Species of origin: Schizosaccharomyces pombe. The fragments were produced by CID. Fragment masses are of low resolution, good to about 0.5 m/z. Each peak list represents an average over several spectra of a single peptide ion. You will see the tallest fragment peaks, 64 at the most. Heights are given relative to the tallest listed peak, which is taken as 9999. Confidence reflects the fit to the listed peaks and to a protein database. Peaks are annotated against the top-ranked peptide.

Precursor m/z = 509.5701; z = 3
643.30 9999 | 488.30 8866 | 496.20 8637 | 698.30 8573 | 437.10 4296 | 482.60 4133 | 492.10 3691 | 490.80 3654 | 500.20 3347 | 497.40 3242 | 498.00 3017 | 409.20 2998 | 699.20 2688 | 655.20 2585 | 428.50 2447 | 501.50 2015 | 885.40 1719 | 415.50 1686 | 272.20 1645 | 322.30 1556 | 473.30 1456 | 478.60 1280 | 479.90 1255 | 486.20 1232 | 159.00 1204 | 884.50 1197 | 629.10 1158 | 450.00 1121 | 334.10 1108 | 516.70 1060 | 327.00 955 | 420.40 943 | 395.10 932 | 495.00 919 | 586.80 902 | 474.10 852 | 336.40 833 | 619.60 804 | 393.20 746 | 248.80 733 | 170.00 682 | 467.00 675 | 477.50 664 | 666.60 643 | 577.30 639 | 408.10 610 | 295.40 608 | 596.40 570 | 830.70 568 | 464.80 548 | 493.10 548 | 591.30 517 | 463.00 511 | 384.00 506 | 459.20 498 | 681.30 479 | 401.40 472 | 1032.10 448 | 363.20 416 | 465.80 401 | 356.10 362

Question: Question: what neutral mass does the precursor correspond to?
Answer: Subtract 1.00728 from the m/z and multiply the result by 3: 1525.688 Da.

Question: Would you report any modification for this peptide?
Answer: Yep: oxidation on M1.

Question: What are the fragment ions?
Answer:
imm(W): 159.00
y4 2+: 248.80
y2: 272.20
y5 2+: 322.30
b3: 356.10
y3: 409.20
y6 2+: 415.50
y10 3+: 437.10
y7 2+: 464.80
y4: 496.20
y4 isotope: 497.40
b8 2+: 516.70
y9-H2O 2+: 577.30
y5: 643.30
y10 2+: 655.20
b6: 698.30
b6 isotope: 699.20

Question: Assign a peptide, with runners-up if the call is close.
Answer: M(ox)AHENVWFSHPR
Confidence in the match: 99%

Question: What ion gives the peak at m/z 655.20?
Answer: The identity of the m/z 655.20 peak is y10 2+: the last 10 residues (HENVWFSHPR), charge 2+.